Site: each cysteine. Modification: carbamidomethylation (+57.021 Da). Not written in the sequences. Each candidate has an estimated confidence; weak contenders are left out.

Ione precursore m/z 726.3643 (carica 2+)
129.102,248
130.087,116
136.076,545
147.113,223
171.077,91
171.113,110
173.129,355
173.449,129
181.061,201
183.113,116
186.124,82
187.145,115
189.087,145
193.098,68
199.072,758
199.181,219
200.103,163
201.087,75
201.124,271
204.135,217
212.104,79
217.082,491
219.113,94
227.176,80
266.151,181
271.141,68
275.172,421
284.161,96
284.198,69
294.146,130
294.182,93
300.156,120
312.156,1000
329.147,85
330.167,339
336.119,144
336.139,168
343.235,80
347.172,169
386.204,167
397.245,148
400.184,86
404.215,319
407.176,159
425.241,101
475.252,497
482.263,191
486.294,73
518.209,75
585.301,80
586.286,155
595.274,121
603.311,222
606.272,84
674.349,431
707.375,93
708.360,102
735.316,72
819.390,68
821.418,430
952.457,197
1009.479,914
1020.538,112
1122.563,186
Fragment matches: 147.11 -> y1 | 204.14 -> y2 | 275.17 -> y3 | 404.22 -> y4 | 475.25 -> y5 | 603.31 -> y6 | 674.35 -> y7 | 821.42 -> y8 | 952.46 -> y9 | 1009.48 -> y10 | 1122.56 -> y11 | 217.08 -> b2 | 330.17 -> b3 | 129.10 -> y1-H2O | 130.09 -> y1-NH3 | 186.12 -> y2-H2O | 386.20 -> y4-H2O | 585.30 -> y6-H2O | 586.29 -> y6-NH3 | 199.07 -> b2-H2O | 312.16 -> b3-H2O | 425.24 -> b4-H2O | 482.26 -> b5-H2O | 189.09 -> a2 | 171.11 -> internal IG | 173.13 -> internal SL-CO | 183.11 -> internal SL-H2O | 199.18 -> internal LI-CO | 200.10 -> internal AQ | 201.09 -> internal AE | 201.12 -> internal SL | 219.11 -> internal FA | 227.18 -> internal LI | 271.14 -> internal AQA | 284.20 -> internal LIG | 329.15 -> internal QAE | 336.14 -> internal GMF | 347.17 -> internal FAQ | 400.18 -> internal AQAE | 407.18 -> internal GMFA
Best hit: ESLIGMFAQAEAGK
Certainty: 0.99
Modified residues: none; Elemental formula: C63H102N16O21S; Calculated monoisotopic mass: 1450.7126 Da; Precursor mass error: +1.0 ppm; Backbone bonds with an ion: 12 of 13; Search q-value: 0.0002; From protein: Outer membrane autotransporter barrel domain protein (HMPREF0397_0489, D5RBA4); Observed mass: 1450.714 Da; Order not fixed by the main ion series: E1-S2

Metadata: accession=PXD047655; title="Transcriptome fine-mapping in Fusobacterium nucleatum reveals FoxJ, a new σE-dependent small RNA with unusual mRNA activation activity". The sample comes from Fusobacterium nucleatum subsp. nucleatum ATCC 23726. Conditions of this sample: strain: ATCC 23726; material: cells; genome: NZ_CP028109.1. Proteins were cut into peptides with trypsin. The mass spectrometer used was Orbitrap Fusion, with HCD as the fragmentation method.